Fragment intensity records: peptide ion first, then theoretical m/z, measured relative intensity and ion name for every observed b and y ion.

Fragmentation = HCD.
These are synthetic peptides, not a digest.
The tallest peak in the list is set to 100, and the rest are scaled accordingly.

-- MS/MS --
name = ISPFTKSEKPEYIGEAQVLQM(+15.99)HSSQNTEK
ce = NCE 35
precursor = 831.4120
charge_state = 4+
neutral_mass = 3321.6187
Product m/z, I, ion
147.113, 53.86, y1
201.123, 55.32, b2
246.127, 11.71, y4++
276.155, 31.23, y2
377.203, 40.14, y3
440.207, 7.76, y11+++
445.245, 5.46, b4
465.717, 22.49, y8++
491.246, 36.21, y4
539.235, 15.70, y9++
546.292, 6.43, b5
593.305, 7.82, b16+++
603.264, 6.07, y10++
619.305, 22.73, y5
639.311, 9.59, y17+++
659.806, 26.66, y11++
704.361, 17.14, b12++
706.337, 58.74, y6
709.341, 16.05, y12++
793.369, 100.00, y7
798.407, 12.54, b21+++
808.888, 26.27, y14++
853.935, 33.18, b15++
889.454, 23.71, b16++
890.462, 11.62, b8
901.921, 52.10, y16++
926.452, 17.33, y24+++
930.428, 84.91, y8
953.483, 13.89, b17++
958.463, 22.85, y17++
960.134, 8.29, y25+++
1041.508, 12.30, y27+++
1077.463, 30.86, y9
1153.042, 17.07, y20++
1205.521, 20.19, y10
1318.606, 26.03, y11
1407.715, 7.59, b12
1417.674, 13.40, y12

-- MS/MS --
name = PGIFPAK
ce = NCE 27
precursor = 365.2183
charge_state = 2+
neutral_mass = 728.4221
Product m/z, I, ion
147.113, 41.06, y1
155.081, 38.99, b2
218.150, 11.21, y2
268.166, 34.06, b3
315.203, 100.00, y3
415.234, 41.21, b4
462.271, 38.31, y4
512.287, 7.17, b5
575.355, 12.95, y5
583.324, 6.84, b6
632.377, 91.80, y6

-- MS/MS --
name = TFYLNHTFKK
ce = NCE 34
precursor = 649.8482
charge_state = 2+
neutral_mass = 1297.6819
Product m/z, I, ion
147.113, 35.13, y1
249.123, 90.92, b2
275.208, 15.69, y2
412.187, 26.34, b3
422.276, 15.76, y3
444.259, 6.06, y7++
523.324, 24.96, y4
525.790, 36.43, y8++
599.324, 17.25, y9++
660.383, 22.11, y5
774.426, 51.32, y6
776.373, 21.01, b6
877.420, 6.59, b7
887.510, 56.25, y7
1024.489, 4.40, b8
1050.573, 100.00, y8
1152.584, 4.07, b9
1197.641, 4.70, y9

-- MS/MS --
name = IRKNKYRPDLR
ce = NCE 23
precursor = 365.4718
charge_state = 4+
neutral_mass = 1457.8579
Product m/z, I, ion
175.119, 8.98, y1
199.647, 5.98, b3++
250.645, 11.07, y4++
256.669, 25.20, b4++
270.192, 7.15, b2
288.203, 100.00, y2
316.519, 20.14, y7+++
320.535, 16.36, b7+++
320.716, 69.14, b5++
328.696, 11.40, y5++
352.886, 1.50, b8+++
354.533, 38.50, y8+++
391.228, 55.18, b9+++
397.232, 16.10, y9+++
398.287, 25.54, b3
402.248, 2.65, b6++
403.230, 2.85, y3
410.227, 98.00, y6++
428.923, 3.14, b10+++
449.265, 45.17, y10+++
474.275, 46.51, y7++
480.299, 1.97, b7++
500.283, 6.12, y4
512.330, 8.78, b4
531.296, 9.27, y8++
586.338, 2.00, b9++
595.344, 2.26, y9++

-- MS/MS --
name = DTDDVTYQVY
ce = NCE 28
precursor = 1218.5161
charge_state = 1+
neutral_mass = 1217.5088
Product m/z, I, ion
182.081, 17.22, y1
217.082, 15.54, b2
281.150, 6.79, y2
332.109, 29.59, b3
409.208, 16.25, y3
447.136, 100.00, b4
546.204, 86.23, b5
572.271, 10.06, y4
647.252, 86.52, b6
673.319, 5.64, y5
810.315, 41.94, b7
938.374, 51.95, b8
1037.442, 41.65, b9

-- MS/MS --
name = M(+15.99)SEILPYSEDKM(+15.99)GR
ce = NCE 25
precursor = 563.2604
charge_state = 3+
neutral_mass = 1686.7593
Product m/z, I, ion
175.119, 0.29, y1
232.140, 0.52, y2
235.075, 18.74, b2
254.139, 2.30, y4++
311.652, 1.92, y5++
364.117, 12.38, b3
376.174, 0.73, y6++
379.176, 0.84, y3
419.690, 2.69, y7++
477.201, 5.94, b4
501.221, 2.46, y8++
507.271, 2.30, y4
549.748, 100.00, y9++
590.285, 3.01, b5
606.290, 52.88, y10++
622.298, 1.88, y5
662.832, 28.71, y11++
687.338, 0.94, b6
727.353, 23.51, y12++
751.340, 1.49, y6
770.869, 14.56, y13++
838.372, 3.45, y7
850.401, 0.21, b7
937.434, 0.21, b8
1001.436, 1.35, y8
1098.488, 6.98, y9
1211.573, 0.30, y10

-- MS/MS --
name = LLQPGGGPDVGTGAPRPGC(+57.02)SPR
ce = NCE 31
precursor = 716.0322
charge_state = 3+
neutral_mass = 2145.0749
Product m/z, I, ion
175.119, 1.39, y1
227.175, 11.57, b2
272.172, 1.50, y2
355.234, 8.04, b3
359.204, 0.40, y3
463.735, 0.75, y8++
499.253, 0.40, y9++
527.764, 1.26, y10++
578.288, 1.11, y11++
606.799, 14.88, y12++
623.351, 1.40, b7
656.333, 22.83, y13++
673.309, 2.14, y6
713.846, 2.25, y14++
762.373, 10.46, y15++
790.884, 5.21, y16++
819.394, 6.45, y17++
847.905, 12.90, y18++
896.431, 100.00, y19++
960.461, 2.61, y20++
1017.003, 0.41, y21++

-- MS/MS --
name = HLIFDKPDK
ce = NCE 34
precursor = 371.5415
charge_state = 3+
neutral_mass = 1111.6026
Product m/z, I, ion
147.113, 59.67, y1
180.100, 6.24, y3++
251.150, 100.00, b2
262.140, 33.30, y2
359.193, 61.38, y3
364.234, 30.93, b3
483.756, 6.70, b8++
487.287, 16.46, y4
511.303, 15.37, b4
602.314, 7.88, y5
626.330, 8.78, b5
749.383, 9.08, y6

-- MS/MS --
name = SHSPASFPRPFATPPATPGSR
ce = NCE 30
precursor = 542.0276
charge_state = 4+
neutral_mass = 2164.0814
Product m/z, I, ion
175.119, 4.93, y1
208.616, 28.22, y4++
225.098, 65.77, b2
259.140, 4.32, y5++
312.130, 48.36, b3
319.172, 9.16, y3
343.185, 13.39, y7++
391.711, 100.00, y8++
416.225, 70.85, y4
494.249, 5.45, b14+++
517.273, 24.27, y5
532.767, 4.61, b10++
588.310, 20.08, y6
606.301, 5.64, b11++
641.820, 24.69, b12++
685.363, 89.60, y7
692.344, 75.49, b13++
693.357, 26.00, y20+++
782.416, 12.98, y8
824.915, 7.36, b16++
1383.680, 3.07, b13

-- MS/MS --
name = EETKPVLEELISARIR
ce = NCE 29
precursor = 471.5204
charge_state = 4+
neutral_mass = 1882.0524
Product m/z, I, ion
175.119, 3.92, y1
239.157, 0.25, y6+++
258.174, 0.59, y4++
259.092, 3.70, b2
276.852, 0.66, y7+++
288.203, 0.69, y2
301.690, 12.56, y5++
358.232, 16.78, y6++
362.880, 0.28, y9+++
400.575, 2.66, y10+++
414.774, 30.25, y7++
465.949, 5.98, y12+++
479.296, 66.75, y8++
488.235, 0.33, b4
508.647, 4.39, y13+++
515.341, 0.64, y4
542.330, 2.10, y14+++
543.817, 100.00, y9++
585.344, 5.95, y15+++
600.359, 28.42, y10++
602.373, 2.23, y5
649.893, 3.29, y11++
684.356, 1.13, b6
698.420, 27.08, y12++
715.457, 1.01, y6
797.440, 0.36, b7
798.436, 0.29, b14++
828.541, 0.26, y7

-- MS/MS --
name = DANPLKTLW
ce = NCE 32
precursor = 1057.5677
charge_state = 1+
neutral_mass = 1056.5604
Product m/z, I, ion
187.071, 12.19, b2
205.097, 4.13, y1
301.114, 78.22, b3
318.181, 5.60, y2
398.167, 100.00, b4
419.229, 4.41, y3
511.251, 32.76, b5
547.324, 44.73, y4
639.346, 8.99, b6
660.408, 1.48, y5
740.394, 73.88, b7
757.461, 30.15, y6
853.478, 22.17, b8
871.504, 4.11, y7
942.541, 1.07, y8